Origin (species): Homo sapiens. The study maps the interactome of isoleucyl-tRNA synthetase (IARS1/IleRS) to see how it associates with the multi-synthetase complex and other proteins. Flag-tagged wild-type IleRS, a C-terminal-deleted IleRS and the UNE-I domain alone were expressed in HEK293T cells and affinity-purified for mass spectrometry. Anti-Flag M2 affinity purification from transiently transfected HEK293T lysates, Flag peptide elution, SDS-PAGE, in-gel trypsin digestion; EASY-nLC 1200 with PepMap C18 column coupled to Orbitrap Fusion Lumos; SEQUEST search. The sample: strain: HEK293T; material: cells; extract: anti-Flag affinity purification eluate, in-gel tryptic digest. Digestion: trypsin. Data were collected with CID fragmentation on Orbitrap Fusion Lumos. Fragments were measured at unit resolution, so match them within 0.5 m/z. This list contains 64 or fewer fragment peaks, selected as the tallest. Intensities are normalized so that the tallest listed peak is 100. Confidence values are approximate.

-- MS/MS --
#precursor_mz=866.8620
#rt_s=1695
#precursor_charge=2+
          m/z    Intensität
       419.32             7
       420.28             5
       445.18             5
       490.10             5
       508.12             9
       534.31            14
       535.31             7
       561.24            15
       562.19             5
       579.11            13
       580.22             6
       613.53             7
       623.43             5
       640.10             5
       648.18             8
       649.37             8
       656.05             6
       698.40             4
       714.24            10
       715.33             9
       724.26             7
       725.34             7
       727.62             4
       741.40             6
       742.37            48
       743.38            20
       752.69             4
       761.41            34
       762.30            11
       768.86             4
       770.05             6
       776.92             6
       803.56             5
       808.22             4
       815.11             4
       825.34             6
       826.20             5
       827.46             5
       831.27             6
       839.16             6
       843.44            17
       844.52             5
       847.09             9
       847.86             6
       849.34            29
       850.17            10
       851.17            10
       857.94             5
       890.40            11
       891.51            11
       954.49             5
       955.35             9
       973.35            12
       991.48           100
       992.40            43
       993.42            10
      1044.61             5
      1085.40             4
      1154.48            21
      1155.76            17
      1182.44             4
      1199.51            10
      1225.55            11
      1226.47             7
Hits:
* EIC(triox)NAYTELNDPM(ox)R: 0.85
Calculated monoisotopic mass: 1731.7080 Da
Precursor error: +0.8 ppm
Bond coverage: 8 of 13
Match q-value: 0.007
Species: Homo sapiens
Precursor neutral mass: 1731.709 Da
Order not fixed by the main ion series: E1-N4, P12-R14
Assigned peaks:
419.32 → y3
490.10 → b4-18
508.12 → b4
534.31 → y4
535.31 → y4 iso1
561.24 → b5-18
579.11 → b5
580.22 → b5 iso1
648.18 → y5
714.24 → a6
724.26 → b6-18
725.34 → b6-17
742.37 → b6
761.41 → y6
762.30 → y6 iso1
825.34 → b7-18
843.44 → b7
844.52 → b7 iso1
857.94 → p-18(2+)
890.40 → y7
955.35 → b8-17
991.48 → y8
992.40 → y8 iso1
1085.40 → b9
1154.48 → y9
1182.44 → b10-17
1199.51 → b10
1225.55 → y10
1226.47 → y10 iso1